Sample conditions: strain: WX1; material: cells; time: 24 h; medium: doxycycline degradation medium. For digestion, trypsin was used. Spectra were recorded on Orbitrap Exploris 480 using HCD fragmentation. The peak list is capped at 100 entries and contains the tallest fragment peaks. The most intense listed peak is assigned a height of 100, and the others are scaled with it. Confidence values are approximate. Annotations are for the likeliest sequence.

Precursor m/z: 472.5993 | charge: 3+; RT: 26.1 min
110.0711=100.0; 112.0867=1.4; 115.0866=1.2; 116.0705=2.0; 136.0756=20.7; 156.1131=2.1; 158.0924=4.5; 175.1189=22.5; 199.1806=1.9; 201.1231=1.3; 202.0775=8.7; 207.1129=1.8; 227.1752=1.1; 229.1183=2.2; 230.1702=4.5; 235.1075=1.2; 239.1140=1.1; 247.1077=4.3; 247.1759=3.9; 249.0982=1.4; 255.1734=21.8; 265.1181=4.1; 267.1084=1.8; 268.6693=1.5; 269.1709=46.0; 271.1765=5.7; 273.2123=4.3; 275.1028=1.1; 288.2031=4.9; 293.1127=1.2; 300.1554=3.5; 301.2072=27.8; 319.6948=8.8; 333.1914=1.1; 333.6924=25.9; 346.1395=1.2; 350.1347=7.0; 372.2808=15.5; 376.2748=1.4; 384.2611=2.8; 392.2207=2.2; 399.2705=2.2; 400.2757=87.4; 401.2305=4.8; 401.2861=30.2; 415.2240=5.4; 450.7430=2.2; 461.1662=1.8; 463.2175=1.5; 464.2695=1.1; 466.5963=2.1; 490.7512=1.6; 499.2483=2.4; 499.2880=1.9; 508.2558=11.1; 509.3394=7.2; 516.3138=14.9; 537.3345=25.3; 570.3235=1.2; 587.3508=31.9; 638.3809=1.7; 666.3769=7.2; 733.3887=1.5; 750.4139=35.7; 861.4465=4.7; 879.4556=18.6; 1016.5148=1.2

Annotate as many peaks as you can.
175.1189 -> y1 +R, 288.2031 -> y2 +L, 401.2861 -> y3 +L, 516.3138 -> y4 +D, 587.3508 -> y5 +A, 750.4139 -> y6 +Y, 879.4556 -> y7 +E, 1016.5148 -> y8 +H, 301.2072 -> b1 +[TMT6plex]-A, 400.2757 -> b2 +V, 537.3345 -> b3 +H, 269.1709 -> b3²⁺, 666.3769 -> b4 +E, 333.6924 -> b4²⁺, 415.2240 -> b5²⁺ +Y, 450.7430 -> b6²⁺ +A, 508.2558 -> b7²⁺ +D, 158.0924 -> y1-NH3, 271.1765 -> y2-NH3, 384.2611 -> y3-NH3, 499.2880 -> y4-NH3, 570.3235 -> y5-NH3, 733.3887 -> y6-NH3, 861.4465 -> y7-H2O, 499.2483 -> b7-H2O²⁺, 273.2123 -> a1, 372.2808 -> a2, 509.3394 -> a3, 638.3809 -> a4, 466.5963 -> p-H2O³⁺, 199.1806 -> int. LL-CO, 201.1231 -> int. DL-CO, 207.1129 -> int. YA-CO, 227.1752 -> int. LL, 229.1183 -> int. DL, 235.1075 -> int. YA, 239.1140 -> int. HE-CO, 249.0982 -> int. HE-H2O, 265.1181 -> int. EY-CO, 267.1084 -> int. HE, 275.1028 -> int. EY-H2O, 293.1127 -> int. EY, 300.1554 -> int. ADL, 350.1347 -> int. YAD, 463.2175 -> int. YADL, 110.0711 -> imm H, 112.0867 -> imm R-NH3, 136.0756 -> imm Y, 230.1702 -> whole tag

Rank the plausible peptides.
[TMT6plex]-AVHEYADLLR
P(correct): 99%

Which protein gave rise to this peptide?
Glutamine synthetase type III (EG352_15860, A0A1Z3W6N5, Chryseobacterium indologenes), residues 380 to 389; the same sequence is also encoded elsewhere (other genes: 2).

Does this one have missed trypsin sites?
No site was missed.

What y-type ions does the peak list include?
y1, y2, y3, y4, y5, y6, y7 and y8.

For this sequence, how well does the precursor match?
Since the calculated m/z is 472.5997, the error works out to -0.8 ppm.